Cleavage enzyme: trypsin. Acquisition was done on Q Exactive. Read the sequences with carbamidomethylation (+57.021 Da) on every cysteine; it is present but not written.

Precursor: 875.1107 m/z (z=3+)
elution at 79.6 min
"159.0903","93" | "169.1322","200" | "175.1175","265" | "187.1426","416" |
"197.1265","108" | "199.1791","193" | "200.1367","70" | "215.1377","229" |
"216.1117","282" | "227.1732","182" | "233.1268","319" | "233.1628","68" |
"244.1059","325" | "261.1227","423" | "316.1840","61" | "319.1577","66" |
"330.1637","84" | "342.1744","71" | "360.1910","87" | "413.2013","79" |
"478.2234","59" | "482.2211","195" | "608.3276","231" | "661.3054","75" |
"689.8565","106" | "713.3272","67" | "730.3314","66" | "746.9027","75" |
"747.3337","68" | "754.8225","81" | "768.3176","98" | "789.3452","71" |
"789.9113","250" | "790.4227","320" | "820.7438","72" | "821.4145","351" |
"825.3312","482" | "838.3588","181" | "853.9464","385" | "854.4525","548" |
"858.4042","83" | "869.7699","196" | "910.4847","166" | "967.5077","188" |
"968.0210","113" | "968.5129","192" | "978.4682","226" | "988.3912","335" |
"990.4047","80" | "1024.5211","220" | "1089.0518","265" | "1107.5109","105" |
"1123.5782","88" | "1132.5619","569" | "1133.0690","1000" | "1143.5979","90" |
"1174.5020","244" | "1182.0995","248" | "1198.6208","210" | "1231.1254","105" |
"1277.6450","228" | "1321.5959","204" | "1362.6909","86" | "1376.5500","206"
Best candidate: YPVSENNIQSIYPNGYRPVSVAR (almost certain, 99%)
Modifications: none
Molecular formula: C117H179N33O36
Calculated monoisotopic mass: 2622.3190 Da
Explained intensity: 44%
Bond coverage: 11 of 22
Observed mass: 2622.310 Da
Order taken from the database: Y1-P2, S10-I11, P13-A22
Fragment matches: 175.1175 = y1, 233.1268 = a2, 261.1227 = b2, 342.1744 = b3-H2O, 360.1910 = b3, 413.2013 = internal PVSE, 608.3276 = y11²⁺, 689.8565 = y12²⁺, 789.9113 = y14²⁺, 853.9464 = y15²⁺, 854.4525 = y15²⁺+i, 910.4847 = y16²⁺, 967.5077 = y17²⁺, 1024.5211 = y18²⁺, 1089.0518 = y19²⁺, 1132.5619 = y20²⁺, 1133.0690 = y20²⁺+i, 1182.0995 = y21²⁺, 1198.6208 = y11-NH3